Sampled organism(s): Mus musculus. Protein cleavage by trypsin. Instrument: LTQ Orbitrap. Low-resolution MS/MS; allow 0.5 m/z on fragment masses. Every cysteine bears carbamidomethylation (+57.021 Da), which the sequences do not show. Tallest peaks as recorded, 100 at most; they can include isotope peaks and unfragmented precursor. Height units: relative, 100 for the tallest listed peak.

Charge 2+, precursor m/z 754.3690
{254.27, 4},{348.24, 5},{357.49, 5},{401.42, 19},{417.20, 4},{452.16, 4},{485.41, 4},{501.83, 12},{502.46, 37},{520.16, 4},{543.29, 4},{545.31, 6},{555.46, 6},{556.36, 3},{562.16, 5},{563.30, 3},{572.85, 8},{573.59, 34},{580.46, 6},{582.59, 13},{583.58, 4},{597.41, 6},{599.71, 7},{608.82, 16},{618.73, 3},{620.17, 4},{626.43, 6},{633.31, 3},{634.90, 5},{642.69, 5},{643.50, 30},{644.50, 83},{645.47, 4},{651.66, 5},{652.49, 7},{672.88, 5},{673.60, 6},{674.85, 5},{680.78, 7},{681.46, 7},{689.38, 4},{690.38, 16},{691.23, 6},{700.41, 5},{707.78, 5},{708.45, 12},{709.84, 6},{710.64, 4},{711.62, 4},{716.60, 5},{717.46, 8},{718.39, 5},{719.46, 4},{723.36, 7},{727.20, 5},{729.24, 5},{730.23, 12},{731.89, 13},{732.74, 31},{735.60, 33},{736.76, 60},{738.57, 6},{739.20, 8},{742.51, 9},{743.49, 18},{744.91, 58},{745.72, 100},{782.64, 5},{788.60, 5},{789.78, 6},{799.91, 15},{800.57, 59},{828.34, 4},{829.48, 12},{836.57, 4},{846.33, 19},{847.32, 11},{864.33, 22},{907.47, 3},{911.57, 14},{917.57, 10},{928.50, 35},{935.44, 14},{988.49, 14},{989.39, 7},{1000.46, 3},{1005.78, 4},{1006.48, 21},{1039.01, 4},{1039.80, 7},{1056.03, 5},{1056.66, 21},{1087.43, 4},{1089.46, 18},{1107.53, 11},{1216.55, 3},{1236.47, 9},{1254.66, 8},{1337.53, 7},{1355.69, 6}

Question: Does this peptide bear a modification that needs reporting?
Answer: Yes, list a heavy SILAC label on K14.

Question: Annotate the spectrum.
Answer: 254.27 -> y2 +TK[Label:13C(6)]; 401.42 -> y3 +F; 502.46 -> y4 +T; 573.59 -> y5 +A; 644.50 -> y6 +A; 743.49 -> y7 +V; 800.57 -> y8 +G; 928.50 -> y9 +Q; 1056.66 -> y10 +Q; 1216.55 -> y11 +C; 608.82 -> y11^2+; 452.16 -> b4; 580.46 -> b5 +Q; 708.45 -> b6 +Q; 864.33 -> b8 +GV; 935.44 -> b9 +A; 1006.48 -> b10 +A; 1107.53 -> b11 +T; 1254.66 -> b12 +F; 1355.69 -> b13 +T; 485.41 -> y4-NH3; 555.46 -> y5-H2O; 626.43 -> y6-H2O; 782.64 -> y8-H2O; 911.57 -> y9-NH3; 562.16 -> b5-H2O; 690.38 -> b6-H2O; 846.33 -> b8-H2O; 917.57 -> b9-H2O; 988.49 -> b10-H2O; 1089.46 -> b11-H2O; 745.72 -> precursor-H2O^2+; 645.47 -> y6 M+1; 847.32 -> b8-H2O M+1

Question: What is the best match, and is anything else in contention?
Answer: {"FGSCQQGVAATFTK[Label:13C(6)]": "99%"}

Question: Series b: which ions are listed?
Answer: b4, b5, b6, b8, b9, b10, b11, b12 and b13.

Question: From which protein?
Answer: Integrin alpha-6 (Itga6, Q61739), residues 185 to 198.

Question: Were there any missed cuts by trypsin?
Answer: None.